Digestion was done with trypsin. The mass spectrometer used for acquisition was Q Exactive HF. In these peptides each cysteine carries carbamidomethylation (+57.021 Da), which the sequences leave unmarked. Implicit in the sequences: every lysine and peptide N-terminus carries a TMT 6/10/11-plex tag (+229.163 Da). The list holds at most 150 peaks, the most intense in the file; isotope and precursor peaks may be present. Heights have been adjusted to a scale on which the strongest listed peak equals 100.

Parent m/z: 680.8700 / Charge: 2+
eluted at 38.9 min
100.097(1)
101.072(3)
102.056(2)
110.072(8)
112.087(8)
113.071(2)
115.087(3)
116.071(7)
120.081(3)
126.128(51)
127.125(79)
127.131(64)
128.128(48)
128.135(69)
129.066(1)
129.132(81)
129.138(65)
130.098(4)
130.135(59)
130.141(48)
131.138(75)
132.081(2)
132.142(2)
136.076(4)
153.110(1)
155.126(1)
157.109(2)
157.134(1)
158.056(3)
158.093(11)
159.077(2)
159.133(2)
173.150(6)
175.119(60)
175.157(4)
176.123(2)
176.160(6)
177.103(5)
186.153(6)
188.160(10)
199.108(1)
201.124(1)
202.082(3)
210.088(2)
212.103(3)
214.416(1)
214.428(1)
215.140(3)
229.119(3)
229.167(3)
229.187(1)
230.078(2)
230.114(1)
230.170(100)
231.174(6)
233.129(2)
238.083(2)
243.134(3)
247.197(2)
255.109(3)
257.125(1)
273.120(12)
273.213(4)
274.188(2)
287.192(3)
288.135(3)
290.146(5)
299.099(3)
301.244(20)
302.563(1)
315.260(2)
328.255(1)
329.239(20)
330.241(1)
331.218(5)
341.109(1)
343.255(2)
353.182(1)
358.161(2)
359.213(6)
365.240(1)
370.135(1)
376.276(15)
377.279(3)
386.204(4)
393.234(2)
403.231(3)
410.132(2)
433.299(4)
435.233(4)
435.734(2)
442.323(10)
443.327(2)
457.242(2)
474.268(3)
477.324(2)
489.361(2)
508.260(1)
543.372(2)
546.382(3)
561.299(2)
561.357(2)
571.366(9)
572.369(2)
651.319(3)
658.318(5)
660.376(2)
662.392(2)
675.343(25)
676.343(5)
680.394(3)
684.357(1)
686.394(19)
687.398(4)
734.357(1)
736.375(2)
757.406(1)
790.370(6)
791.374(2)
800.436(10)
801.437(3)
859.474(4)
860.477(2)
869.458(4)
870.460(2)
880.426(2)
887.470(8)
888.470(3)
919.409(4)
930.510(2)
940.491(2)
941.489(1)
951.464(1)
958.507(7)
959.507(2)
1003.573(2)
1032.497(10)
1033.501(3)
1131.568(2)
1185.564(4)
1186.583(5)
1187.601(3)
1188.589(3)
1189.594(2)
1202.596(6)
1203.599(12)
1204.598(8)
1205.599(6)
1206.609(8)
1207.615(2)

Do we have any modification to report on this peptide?
No, there is none to report.

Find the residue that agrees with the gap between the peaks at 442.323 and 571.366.
Measured gap 129.043 versus residue mass 129.043: a match to glutamate (E).

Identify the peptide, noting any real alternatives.
VLEDNSALDR
Confidence: very strong, 99%
Alternative assignments: none found

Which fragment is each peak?
230.170 is whole tag, 129.132 is reporter, 127.125 is reporter, 131.138 is reporter, 128.135 is reporter, 129.138 is reporter, 127.131 is reporter, 175.119 is y1+, 130.135 is reporter, 126.128 is reporter, 130.141 is reporter, 128.128 is reporter, 675.343 is y6+, 329.239 is b1+, 301.244 is a1+, 686.394 is b4+, 273.120 is y2-NH3+, 158.093 is y1-NH3+, 442.323 is b2+, 800.436 is b5+, 1032.497 is y9+, 571.366 is b3+, 887.470 is b6+, 112.087 is Imm-R-NH3, 958.507 is b7+, 231.174 is whole tag 13C, 790.370 is y7+, 658.318 is y6-NH3+, 290.146 is y2+, 676.343 is y6+ 13C, 687.398 is b4+ 13C, 859.474 is a6+, 386.204 is y3-NH3+, 919.409 is y8+, 869.458 is b6-H2O+, 888.470 is b6+ 13C, 215.140 is internal-LE-CO, 474.268 is y4+, 1033.501 is y9+ 13C, 243.134 is internal-LE, 801.437 is b5+ 13C, 202.082 is internal-NS, 403.231 is y3+, 229.119 is internal-LD, 561.299 is y5+, 959.507 is b7+ 13C, 102.056 is Imm-E, 132.142 is reporter 13C, 157.109 is y1-H2O+, 358.161 is internal-LED, 457.242 is y4-NH3+, 930.510 is a7+, 572.369 is b3+ 13C, 176.123 is y1+ 13C, 230.078 is internal-DN, 870.460 is b6-H2O+ 13C, 159.077 is internal-SA, 940.491 is b7-H2O+, 860.477 is a6+ 13C, 443.327 is b2+ 13C, 791.374 is y7+ 13C, 543.372 is a3+, 201.124 is internal-LD-CO, 941.489 is b7-H2O+ 13C, 330.241 is b1+ 13C

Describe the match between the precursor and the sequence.
By calculation the m/z is 680.8671, which means an error of +4.2 ppm.

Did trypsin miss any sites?
There are none.

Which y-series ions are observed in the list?
y1, y2, y3, y4, y5, y6, y7, y8 and y9.

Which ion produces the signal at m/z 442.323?
The peak at m/z 442.323 is the ion b2+, which here means the first 2 residues (VL), charge 1+.